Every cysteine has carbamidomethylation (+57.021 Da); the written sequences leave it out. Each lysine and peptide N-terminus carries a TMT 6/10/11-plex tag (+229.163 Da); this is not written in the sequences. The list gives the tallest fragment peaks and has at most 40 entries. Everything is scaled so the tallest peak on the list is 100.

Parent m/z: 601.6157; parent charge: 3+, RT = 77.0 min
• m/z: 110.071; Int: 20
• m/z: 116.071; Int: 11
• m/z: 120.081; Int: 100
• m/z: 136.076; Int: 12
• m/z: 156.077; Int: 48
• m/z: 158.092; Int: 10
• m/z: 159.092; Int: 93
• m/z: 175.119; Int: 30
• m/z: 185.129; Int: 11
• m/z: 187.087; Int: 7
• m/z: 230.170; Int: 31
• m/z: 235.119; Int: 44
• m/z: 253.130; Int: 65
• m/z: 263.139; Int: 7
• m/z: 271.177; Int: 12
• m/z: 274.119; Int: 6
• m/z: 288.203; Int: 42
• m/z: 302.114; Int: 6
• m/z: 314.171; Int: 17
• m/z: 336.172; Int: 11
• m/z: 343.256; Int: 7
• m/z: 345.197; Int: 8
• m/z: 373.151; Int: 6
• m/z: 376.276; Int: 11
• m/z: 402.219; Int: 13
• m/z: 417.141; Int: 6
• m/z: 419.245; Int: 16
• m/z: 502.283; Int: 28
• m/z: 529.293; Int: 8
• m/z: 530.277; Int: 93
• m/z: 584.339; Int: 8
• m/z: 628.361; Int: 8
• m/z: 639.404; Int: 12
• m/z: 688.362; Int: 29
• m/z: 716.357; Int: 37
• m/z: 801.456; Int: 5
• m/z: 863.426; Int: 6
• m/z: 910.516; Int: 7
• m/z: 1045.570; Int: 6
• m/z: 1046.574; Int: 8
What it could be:
- DGQWFTDWDAVPH 0.99
Bonds covered: 7 of 12 | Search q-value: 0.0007 | Species: Homo sapiens | Precursor neutral mass: 1801.825 Da | Specificity: one end was not made by the enzyme | Order not fixed by the main ion series: T6-V11
Ion assignments:
immonium H: 110.071
immonium F: 120.081
y1+: 156.077
immonium W: 159.092
whole tag: 230.170
y2-H2O+: 235.119
y2+: 253.130
internal-DW-CO: 274.119
internal-DW: 302.114
b1+: 345.197
internal-WDA: 373.151
b2+: 402.219
internal-DWD: 417.141
a3+: 502.283
b3+: 530.277
a4+: 688.362
b4+: 716.357
b5+: 863.426

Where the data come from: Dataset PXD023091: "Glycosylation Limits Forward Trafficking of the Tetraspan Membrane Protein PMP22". Sample source (organism): Homo sapiens. Recorded for this sample: strain: HEK293; material: cell lysate; treatment: anti-myc co-immunoprecipitation (PMP22 bait); extract: anti-myc immunoprecipitate; method: TMT 6-plex, MudPIT LC-MS/MS. The enzyme used for digestion was trypsin. Fragmentation was carried out by HCD.